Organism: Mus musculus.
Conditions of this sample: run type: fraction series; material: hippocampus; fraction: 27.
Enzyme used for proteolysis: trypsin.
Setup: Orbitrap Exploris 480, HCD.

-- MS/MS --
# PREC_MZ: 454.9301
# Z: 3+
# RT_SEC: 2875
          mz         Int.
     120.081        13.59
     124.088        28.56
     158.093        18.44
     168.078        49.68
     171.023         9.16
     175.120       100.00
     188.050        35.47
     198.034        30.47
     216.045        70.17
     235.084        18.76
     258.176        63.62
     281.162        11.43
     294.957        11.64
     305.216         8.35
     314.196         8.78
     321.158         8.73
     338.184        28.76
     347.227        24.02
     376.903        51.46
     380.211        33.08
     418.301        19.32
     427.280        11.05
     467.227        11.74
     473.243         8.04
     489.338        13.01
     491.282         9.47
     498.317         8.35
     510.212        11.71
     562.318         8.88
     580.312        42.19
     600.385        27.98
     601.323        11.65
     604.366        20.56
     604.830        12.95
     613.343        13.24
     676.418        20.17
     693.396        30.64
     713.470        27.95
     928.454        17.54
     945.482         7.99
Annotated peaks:
- y1, 175.120
- y4²⁺, 258.176
- y6²⁺, 380.211
- y8, 945.482
- y8²⁺, 473.243
- b1, 418.301
- b2, 489.338
- b3, 604.366
- y1-NH3, 158.093
- y2-NH3, 314.196
- y3-NH3, 427.280
- y4-NH3, 498.317
- y5-NH3, 613.343
- y8-NH3, 928.454
- intact tag, 305.216
Sequences that fit:
1. [TMTpro]-IADEDALRR, probability 99%
Chemical formula: C51[13C]7H100N16[15N]2O19; Monoisotopic mass: 1361.7588 Da; Precursor error: +7.1 ppm; Matched intensity: 37%; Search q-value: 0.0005; From protein: E3 ubiquitin-protein ligase BRE1B (Rnf40, Q3U319); Residues: 721-729; Taxon: Mus musculus; Neutral mass: 1361.768 Da